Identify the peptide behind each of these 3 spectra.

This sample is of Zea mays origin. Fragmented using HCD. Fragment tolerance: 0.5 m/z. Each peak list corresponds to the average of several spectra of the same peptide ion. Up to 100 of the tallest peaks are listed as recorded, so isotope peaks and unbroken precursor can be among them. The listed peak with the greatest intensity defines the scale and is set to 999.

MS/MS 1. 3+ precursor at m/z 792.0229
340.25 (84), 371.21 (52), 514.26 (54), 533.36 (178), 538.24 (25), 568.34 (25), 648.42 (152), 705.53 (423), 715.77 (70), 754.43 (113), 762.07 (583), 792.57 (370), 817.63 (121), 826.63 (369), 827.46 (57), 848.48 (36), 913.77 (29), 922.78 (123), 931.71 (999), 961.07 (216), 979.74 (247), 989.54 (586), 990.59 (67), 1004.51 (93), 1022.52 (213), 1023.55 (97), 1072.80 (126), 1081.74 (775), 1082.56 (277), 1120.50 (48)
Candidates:
#1 DPWGGPLEISNADSATDDDRSR [highly likely, 90%]
Peak annotations:
ion	m/z
a3	371.21
y4	533.36
y5	648.42
y13^2	705.53
y14^2	762.07
y15-H2O^2	817.63
y15^2	826.63
y17^2	931.71
y9-H2O	1004.51
y9	1022.52
y9 M+1	1023.55
y20-H2O^2	1072.80
y20^2	1081.74
y10-NH3	1120.50

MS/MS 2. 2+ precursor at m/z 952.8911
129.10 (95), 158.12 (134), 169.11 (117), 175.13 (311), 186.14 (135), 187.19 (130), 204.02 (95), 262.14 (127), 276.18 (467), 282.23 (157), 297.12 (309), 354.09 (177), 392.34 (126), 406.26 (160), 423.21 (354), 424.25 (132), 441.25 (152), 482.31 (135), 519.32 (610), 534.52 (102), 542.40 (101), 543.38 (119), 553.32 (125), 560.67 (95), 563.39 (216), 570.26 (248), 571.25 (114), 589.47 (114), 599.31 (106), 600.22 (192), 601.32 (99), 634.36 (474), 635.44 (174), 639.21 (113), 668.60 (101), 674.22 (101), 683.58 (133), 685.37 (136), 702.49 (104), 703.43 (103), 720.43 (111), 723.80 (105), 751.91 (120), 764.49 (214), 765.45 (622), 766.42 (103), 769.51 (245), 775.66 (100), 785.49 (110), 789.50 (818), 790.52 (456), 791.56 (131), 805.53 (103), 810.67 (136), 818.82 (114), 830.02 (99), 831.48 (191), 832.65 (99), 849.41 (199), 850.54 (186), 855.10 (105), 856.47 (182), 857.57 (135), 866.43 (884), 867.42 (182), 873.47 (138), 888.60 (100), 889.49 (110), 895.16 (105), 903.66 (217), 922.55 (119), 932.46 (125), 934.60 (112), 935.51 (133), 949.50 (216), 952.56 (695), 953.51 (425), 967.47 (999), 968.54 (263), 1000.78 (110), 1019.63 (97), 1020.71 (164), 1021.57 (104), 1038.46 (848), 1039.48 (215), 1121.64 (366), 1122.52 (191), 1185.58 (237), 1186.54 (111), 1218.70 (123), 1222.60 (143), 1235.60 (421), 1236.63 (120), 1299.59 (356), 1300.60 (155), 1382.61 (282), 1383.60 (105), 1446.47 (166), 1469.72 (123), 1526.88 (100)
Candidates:
#1 EGQGSFNM[+15.9949]ATTMDNETR [almost certain, 99%]
Peak annotations:
ion	m/z
y1-NH3	158.12
b2-H2O	169.11
y1	175.13
y2	276.18
b3-H2O	297.12
b5-H2O	441.25
y4	519.32
y5	634.36
y5 M+1	635.44
b7	720.43
y6	765.45
y6 M+1	766.42
b8-H2O or y7-NH3	849.41
y7	866.43
y16^2	888.60
y8-H2O	949.50
y8	967.47
y8 M+1	968.54
y9	1038.46
y10	1185.58
y10 M+1	1186.54
y11	1299.59
y11 M+1	1300.60

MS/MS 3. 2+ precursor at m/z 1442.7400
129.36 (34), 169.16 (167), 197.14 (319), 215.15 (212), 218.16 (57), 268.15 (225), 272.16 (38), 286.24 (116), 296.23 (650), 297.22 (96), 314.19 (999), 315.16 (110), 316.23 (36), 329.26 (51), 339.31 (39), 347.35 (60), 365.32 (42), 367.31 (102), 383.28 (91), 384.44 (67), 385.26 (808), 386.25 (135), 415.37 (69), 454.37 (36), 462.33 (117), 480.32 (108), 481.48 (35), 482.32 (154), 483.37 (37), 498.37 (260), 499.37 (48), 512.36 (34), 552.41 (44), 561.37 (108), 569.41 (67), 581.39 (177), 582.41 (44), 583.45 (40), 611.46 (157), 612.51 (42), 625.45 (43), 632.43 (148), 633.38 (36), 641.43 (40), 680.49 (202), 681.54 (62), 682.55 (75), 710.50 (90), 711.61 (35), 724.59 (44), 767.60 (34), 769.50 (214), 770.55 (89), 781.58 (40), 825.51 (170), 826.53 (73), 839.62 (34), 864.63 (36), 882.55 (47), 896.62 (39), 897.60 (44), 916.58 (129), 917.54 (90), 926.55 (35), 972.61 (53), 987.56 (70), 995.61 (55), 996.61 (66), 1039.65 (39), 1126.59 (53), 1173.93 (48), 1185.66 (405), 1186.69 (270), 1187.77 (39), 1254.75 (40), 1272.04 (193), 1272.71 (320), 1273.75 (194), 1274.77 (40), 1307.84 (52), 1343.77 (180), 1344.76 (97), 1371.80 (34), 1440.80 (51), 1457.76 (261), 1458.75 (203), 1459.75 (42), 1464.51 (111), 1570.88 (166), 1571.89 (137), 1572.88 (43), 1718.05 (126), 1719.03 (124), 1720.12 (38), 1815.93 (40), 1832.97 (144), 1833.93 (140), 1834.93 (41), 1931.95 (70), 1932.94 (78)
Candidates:
#1 ATVAPVVSDLVDFLNASPTAFHAVDEAK [almost certain, 99%]
Peak annotations:
ion	m/z
y2	218.16
b3	272.16
y3-H2O	329.26
y3	347.35
y4	462.33
y5	561.37
y6	632.43
y6 M+1	633.38
y7	769.50
y7 M+1	770.55
y8	916.58
y8 M+1	917.54
y9	987.56
y11	1185.66
y11 M+1	1186.69
y12-H2O	1254.75
y24^2	1272.04
y12	1272.71
y12 M+1	1273.75
y13	1343.77
y13 M+1	1344.76
y14	1457.76
y14 M+1	1458.75
y15	1570.88
y15 M+1	1571.89
y16	1718.05
y16 M+1	1719.03
y17-NH3	1815.93
y17	1832.97
y17 M+1	1833.93
y18	1931.95
y18 M+1	1932.94